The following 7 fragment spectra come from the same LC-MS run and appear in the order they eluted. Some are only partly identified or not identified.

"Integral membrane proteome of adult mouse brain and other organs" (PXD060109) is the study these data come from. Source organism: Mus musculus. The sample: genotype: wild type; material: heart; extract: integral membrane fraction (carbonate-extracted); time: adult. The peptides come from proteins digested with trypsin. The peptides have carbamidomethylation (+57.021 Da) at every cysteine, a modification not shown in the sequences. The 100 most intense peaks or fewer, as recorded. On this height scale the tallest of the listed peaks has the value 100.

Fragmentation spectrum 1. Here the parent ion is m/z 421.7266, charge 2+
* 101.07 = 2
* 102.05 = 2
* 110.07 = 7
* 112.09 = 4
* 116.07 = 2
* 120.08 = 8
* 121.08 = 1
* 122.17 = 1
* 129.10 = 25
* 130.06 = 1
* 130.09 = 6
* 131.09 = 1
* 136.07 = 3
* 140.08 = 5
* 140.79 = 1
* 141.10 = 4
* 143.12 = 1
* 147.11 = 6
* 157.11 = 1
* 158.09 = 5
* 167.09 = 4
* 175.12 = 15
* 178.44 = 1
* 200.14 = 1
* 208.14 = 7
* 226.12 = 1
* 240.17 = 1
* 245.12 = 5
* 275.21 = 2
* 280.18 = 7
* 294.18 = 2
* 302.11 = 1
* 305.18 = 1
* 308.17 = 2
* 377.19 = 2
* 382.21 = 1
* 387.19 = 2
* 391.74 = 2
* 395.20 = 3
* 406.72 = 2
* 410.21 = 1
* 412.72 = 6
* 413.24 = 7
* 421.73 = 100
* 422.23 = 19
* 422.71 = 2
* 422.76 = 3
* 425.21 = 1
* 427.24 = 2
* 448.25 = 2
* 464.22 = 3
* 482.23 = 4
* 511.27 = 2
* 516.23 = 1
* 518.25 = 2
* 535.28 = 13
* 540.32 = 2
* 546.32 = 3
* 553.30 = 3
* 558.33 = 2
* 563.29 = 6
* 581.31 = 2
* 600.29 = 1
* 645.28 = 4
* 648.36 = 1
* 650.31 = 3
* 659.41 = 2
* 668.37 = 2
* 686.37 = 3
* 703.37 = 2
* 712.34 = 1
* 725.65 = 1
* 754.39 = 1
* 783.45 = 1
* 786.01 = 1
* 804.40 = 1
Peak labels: nothing assigned
Best candidate: none found

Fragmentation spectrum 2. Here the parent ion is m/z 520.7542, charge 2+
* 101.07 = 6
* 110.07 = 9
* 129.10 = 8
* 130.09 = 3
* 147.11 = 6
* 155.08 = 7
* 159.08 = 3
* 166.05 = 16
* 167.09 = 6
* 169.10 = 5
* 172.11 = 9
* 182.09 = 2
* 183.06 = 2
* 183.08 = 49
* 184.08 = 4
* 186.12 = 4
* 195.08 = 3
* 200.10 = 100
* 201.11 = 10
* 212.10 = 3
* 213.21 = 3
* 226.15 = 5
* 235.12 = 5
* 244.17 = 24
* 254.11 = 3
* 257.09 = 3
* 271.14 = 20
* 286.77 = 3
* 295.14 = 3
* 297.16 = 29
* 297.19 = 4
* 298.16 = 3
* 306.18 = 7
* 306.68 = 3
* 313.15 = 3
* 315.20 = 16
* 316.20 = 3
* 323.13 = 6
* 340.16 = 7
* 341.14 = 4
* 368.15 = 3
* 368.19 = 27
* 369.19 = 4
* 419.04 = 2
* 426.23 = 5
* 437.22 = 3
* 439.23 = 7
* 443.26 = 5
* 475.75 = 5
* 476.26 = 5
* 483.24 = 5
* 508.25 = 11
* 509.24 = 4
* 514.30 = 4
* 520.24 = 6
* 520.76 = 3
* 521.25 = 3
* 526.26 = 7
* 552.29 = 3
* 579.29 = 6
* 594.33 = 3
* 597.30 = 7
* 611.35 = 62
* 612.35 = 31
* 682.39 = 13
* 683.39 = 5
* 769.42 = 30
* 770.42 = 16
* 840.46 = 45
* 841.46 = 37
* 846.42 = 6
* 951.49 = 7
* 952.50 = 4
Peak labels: nothing assigned
Best candidate: unassigned
Seems to contain ions of: AQASAPAQAPK (2+), giving 147.11 = y1, 200.10 = b2, 244.17 = y2, 271.14 = b3, 315.20 = y3, 443.26 = y4, 514.30 = y5, 526.26 = b6, 597.30 = b7, 611.35 = y6, 682.39 = y7, 769.42 = y8, 840.46 = y9

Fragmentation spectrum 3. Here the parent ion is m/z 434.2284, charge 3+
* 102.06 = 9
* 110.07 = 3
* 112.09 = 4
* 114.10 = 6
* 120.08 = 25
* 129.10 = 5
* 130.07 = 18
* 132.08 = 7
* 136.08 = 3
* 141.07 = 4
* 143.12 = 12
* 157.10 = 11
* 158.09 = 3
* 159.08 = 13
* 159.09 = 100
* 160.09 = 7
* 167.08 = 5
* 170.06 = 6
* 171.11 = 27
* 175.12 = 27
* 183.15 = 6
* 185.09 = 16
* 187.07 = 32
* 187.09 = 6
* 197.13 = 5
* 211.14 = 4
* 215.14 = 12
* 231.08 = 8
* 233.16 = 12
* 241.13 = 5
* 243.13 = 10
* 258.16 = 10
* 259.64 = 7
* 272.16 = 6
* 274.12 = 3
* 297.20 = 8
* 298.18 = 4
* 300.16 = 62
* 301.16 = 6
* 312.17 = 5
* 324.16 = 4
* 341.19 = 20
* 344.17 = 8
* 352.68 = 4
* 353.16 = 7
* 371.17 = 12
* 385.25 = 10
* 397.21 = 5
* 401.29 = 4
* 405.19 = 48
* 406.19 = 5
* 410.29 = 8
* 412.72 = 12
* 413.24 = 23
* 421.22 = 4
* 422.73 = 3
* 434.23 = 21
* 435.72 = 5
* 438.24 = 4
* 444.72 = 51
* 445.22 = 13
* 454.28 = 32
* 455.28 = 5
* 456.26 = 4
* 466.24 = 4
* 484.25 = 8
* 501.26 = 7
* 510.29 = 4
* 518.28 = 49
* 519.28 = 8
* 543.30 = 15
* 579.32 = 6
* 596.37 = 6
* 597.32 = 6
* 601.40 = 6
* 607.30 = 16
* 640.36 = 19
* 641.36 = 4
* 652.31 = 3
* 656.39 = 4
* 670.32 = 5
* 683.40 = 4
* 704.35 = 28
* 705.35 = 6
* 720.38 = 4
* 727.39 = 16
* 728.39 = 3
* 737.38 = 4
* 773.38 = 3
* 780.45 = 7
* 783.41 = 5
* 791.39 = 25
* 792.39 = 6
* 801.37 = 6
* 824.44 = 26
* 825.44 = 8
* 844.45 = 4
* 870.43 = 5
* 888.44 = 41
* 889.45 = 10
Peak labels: nothing assigned
Best candidate: no confident match

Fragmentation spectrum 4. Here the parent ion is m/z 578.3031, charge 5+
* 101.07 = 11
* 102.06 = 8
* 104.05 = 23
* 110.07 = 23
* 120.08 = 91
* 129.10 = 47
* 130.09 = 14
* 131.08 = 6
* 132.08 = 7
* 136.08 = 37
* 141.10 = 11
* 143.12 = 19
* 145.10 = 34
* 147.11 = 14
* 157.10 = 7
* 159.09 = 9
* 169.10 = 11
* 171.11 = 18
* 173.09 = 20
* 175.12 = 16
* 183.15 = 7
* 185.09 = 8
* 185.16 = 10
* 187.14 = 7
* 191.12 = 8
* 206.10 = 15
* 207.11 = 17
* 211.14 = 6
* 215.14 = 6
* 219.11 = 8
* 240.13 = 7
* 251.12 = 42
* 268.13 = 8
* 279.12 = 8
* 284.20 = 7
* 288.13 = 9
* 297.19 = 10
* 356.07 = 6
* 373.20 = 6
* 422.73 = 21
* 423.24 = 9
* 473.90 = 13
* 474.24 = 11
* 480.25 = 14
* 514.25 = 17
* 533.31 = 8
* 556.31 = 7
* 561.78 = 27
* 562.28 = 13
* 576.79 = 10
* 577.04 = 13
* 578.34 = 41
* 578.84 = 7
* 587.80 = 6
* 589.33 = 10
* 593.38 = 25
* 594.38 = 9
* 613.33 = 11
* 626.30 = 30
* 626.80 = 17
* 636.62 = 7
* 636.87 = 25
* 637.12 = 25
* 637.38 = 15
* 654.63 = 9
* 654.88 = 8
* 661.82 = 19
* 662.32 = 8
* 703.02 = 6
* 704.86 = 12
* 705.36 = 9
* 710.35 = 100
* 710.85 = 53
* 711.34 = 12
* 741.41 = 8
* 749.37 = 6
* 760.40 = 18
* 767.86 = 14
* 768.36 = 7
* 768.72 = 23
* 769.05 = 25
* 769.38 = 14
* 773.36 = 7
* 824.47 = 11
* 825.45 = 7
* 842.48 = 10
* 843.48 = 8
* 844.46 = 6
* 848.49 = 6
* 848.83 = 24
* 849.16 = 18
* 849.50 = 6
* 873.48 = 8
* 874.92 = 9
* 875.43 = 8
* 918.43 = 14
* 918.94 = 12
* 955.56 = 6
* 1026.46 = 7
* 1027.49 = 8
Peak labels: 710.35 = y12 2+, 710.85 = y12 2+ 13C, 136.08 = imm(Y), 626.30 = y10 2+, 561.78 = y9 2+, 422.73 = y7 2+, 661.82 = y11 2+, 626.80 = y10 2+ 13C, 514.25 = int PSTLD, 175.12 = y1, 767.86 = y13 2+, 480.25 = y8 2+, 918.43 = y16 2+, 562.28 = y9 2+ 13C, 473.90 = y12 3+, 711.34 = y12 2+ 13C2, 918.94 = y16 2+ 13C, 824.47 = b8-H2O, 474.24 = y12 3+ 13C, 842.48 = b8, 297.19 = int KPA, 423.24 = y7 2+ 13C, 874.92 = y15 2+, 875.43 = y15 2+ 13C, 102.06 = imm(E), 843.48 = b8 13C, 662.32 = y11 2+ 13C, 768.36 = y13 2+ 13C, 825.45 = b8-NH3, 844.46 = y7, 955.56 = b9, 373.20 = y6 2+
Best candidate: YKPAPLATLPSTLDPAEYDVSPETRR - very high, 99%

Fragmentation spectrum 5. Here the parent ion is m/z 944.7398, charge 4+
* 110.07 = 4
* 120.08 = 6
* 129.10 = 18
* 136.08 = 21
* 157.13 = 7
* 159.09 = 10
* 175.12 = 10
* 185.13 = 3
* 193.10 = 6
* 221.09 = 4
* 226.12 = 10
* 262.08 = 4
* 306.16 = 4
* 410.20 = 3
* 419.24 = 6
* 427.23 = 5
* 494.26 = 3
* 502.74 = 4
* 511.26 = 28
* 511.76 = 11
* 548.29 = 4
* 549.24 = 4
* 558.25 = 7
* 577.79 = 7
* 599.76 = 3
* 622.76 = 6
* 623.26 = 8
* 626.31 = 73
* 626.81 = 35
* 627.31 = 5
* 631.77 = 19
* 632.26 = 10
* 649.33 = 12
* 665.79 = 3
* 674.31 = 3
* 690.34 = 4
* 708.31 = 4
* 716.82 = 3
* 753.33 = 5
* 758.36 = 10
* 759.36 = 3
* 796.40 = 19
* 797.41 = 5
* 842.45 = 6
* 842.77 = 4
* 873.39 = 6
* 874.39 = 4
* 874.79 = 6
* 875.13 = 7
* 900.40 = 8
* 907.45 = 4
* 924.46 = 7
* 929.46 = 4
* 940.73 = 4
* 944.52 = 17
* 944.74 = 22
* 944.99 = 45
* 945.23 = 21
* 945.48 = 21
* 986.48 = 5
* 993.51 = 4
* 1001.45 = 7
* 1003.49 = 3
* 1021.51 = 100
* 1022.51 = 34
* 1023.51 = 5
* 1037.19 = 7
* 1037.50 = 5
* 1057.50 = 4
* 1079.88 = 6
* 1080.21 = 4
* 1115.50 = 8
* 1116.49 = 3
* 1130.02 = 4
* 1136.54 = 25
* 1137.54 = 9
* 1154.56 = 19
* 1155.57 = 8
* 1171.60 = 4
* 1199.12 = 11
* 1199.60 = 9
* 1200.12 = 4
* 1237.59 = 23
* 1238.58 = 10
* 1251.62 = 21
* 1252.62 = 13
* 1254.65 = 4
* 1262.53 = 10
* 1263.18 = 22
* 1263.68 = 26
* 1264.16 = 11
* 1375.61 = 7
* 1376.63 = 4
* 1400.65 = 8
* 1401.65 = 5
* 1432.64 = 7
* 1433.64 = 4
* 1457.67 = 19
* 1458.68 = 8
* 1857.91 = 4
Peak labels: 626.31 = y10 2+, 626.81 = y10 2+ 13C, 1263.68 = b23 2+ 13C, 1136.54 = y9-H2O, 1263.18 = b23 2+, 1251.62 = y10, 136.08 = imm(Y), 1154.56 = y9, 1252.62 = y10 13C, 1199.12 = b22 2+, 159.09 = imm(W), 758.36 = y5, 175.12 = y1, 1137.54 = y9-H2O 13C, 1155.57 = y9 13C, 875.13 = b24 3+ 13C, 577.79 = y9 2+, 157.13 = a2, 874.79 = b24 3+, 842.45 = b23 3+, 873.39 = y6, 120.08 = imm(F), 627.31 = y10 2+ 13C2, 427.23 = b5, 986.48 = y7, 110.07 = imm(H), 1057.50 = y8, 874.39 = y6 13C, 1254.65 = b23-NH3 2+, 759.36 = y5 13C, 410.20 = b5-NH3, 185.13 = b2, 494.26 = int PPAID
Best candidate: AIGNALKSWNETFHARLASLSEKPPAIDWAYYR - high, 90%
Likely co-fragmented peptide: LDWSHNFTNM[Oxidation]LGYTDPQFTELMR (3+), giving 306.16 = y2, 419.24 = y3, 548.29 = y4, 649.33 = y5, 753.33 = b6, 796.40 = y6, 900.40 = b7, 924.46 = y7, 1001.45 = b8, 1021.51 = y8, 1115.50 = b9, 1237.59 = y10, 1262.53 = b10, 1375.61 = b11, 1400.65 = y11, 1432.64 = b12, 1457.67 = y12

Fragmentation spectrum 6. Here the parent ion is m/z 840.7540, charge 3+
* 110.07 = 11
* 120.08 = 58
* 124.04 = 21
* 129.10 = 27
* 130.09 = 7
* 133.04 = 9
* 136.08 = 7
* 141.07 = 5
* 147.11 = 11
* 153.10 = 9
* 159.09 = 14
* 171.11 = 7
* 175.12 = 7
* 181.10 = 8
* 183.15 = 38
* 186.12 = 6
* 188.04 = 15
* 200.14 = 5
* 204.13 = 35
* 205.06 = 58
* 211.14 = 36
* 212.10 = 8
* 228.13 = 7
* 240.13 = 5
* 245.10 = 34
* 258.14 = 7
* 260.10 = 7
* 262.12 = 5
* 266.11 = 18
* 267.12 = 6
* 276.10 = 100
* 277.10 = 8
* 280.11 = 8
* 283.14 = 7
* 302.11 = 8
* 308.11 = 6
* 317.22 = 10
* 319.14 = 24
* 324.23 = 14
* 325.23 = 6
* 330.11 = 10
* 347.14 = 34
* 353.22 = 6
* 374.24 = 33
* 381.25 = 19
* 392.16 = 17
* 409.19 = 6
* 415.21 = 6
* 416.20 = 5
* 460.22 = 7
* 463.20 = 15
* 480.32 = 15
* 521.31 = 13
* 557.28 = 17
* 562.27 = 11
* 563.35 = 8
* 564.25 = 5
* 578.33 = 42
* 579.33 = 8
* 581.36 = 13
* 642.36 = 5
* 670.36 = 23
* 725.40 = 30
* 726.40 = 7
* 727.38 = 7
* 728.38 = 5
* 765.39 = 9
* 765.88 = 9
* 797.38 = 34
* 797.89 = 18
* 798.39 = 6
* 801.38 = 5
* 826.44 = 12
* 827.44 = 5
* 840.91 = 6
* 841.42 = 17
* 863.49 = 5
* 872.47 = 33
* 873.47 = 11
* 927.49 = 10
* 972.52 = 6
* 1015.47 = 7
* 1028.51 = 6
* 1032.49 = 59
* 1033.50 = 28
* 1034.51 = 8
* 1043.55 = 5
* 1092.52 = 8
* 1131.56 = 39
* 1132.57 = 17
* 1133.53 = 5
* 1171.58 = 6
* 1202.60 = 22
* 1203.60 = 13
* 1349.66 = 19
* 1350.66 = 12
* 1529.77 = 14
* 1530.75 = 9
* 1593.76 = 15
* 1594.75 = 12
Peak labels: 276.10 = b3, 1032.49 = y9, 120.08 = imm(F), 205.06 = b2, 578.33 = y6, 1131.56 = y10, 183.15 = int PI-CO, 211.14 = int PI, 204.13 = y2, 797.38 = y14 2+, 245.10 = int PM[Oxidation], 347.14 = b4, 374.24 = y4, 872.47 = y8, 725.40 = y7, 1033.50 = y9 13C, 129.10 = y1-H2O, 319.14 = a4, 670.36 = b7, 1202.60 = y11, 1349.66 = y12, 381.25 = int PIIG, 797.89 = y14 2+ 13C, 392.16 = int PM[Oxidation]F, 557.28 = b6, 1132.57 = y10 13C, 463.20 = int PM[Oxidation]FA, 480.32 = int PIIGV, 1593.76 = y14, 324.23 = int PII, 521.31 = y5, 581.36 = int PIIGVT, 1203.60 = y11 13C, 1350.66 = y12 13C, 826.44 = b9, 1594.75 = y14 13C, 562.27 = int PM[Oxidation]FAV, 873.47 = y8 13C, 147.11 = y1, 317.22 = y3, 927.49 = b10, 765.39 = y14-CH4SO 2+, 133.04 = imm(C(cam)), 212.10 = b3-CH4SO, 277.10 = b3 13C, 579.33 = y6 13C, 280.11 = int CF-CO, 283.14 = b4-CH4SO, 171.11 = int IG, 228.13 = int GLG, 727.38 = b8, 1015.47 = y9-NH3, 726.40 = y7 13C, 260.10 = int VC, 130.09 = y1-NH3, 258.14 = int GVT, 186.12 = y2-H2O, 308.11 = int CF, 1171.58 = b12, 798.39 = y14 2+ 13C2, 353.22 = int AAPI, 409.19 = int FGFG, 262.12 = int GFG, 141.07 = b2-CH4SO, 642.36 = a7, 240.13 = int AAP, 863.49 = b10-CH4SO, 827.44 = b9 13C
Best candidate: GM[Oxidation]AAPIIGVTPM[Oxidation]FAVCFFGFGLGK - very high, 99%

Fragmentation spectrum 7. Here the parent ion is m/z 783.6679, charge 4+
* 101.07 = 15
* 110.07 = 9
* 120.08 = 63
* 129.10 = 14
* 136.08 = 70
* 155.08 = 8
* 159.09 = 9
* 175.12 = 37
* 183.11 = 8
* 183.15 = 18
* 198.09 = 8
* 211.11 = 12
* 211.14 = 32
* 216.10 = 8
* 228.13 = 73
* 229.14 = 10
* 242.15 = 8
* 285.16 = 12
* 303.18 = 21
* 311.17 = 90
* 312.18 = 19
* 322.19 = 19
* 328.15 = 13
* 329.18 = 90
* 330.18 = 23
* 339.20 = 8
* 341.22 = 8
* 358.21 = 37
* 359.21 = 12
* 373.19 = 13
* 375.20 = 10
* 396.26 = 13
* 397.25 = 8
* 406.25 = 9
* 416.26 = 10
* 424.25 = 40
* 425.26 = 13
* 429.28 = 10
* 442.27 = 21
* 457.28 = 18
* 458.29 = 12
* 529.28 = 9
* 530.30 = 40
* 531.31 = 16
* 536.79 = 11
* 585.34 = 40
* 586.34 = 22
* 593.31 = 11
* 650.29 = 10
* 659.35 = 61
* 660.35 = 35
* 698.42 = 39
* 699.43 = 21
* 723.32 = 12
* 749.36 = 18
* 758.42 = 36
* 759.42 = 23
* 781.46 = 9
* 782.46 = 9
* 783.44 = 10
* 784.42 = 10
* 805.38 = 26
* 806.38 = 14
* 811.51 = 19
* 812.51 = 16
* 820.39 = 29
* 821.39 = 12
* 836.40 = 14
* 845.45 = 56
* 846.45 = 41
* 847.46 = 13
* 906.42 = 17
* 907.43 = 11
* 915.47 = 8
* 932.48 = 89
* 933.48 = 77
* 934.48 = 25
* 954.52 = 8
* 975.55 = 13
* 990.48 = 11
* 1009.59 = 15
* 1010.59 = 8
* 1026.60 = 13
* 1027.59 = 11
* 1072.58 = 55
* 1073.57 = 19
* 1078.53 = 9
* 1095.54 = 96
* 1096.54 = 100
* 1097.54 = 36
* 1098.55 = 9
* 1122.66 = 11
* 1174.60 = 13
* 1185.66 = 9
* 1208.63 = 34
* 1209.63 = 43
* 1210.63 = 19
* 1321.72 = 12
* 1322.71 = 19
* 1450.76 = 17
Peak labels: 136.08 = imm(Y), 120.08 = imm(F), 1072.58 = y10, 1073.57 = y10 13C, 129.10 = y1-H2O, 836.40 = b6, 1174.60 = b10, 723.32 = b5, 536.79 = y10 2+, 990.48 = b8, 159.09 = imm(W), 110.07 = imm(H), 1185.66 = y11, 397.25 = y3
Best candidate: M[Oxidation]WFEILPGLAIMGVCLVIPGVSTAYIHK - low, 60%; alternatively NITVSEDAQTIRICVQRLFGFHGDLIK via the M+1 peak - very low, 10%
The evidence is split between these peptides.
Likely co-fragmented peptide: LNTIPLFVQLLYSSVENIQR (3+), giving 175.12 = y1, 228.13 = b2, 303.18 = y2, 329.18 = b3, 416.26 = y3, 442.27 = b4, 530.30 = y4, 659.35 = y5, 758.42 = y6, 845.45 = y7, 932.48 = y8, 1026.60 = b9, 1095.54 = y9, 1208.63 = y10, 1321.72 = y11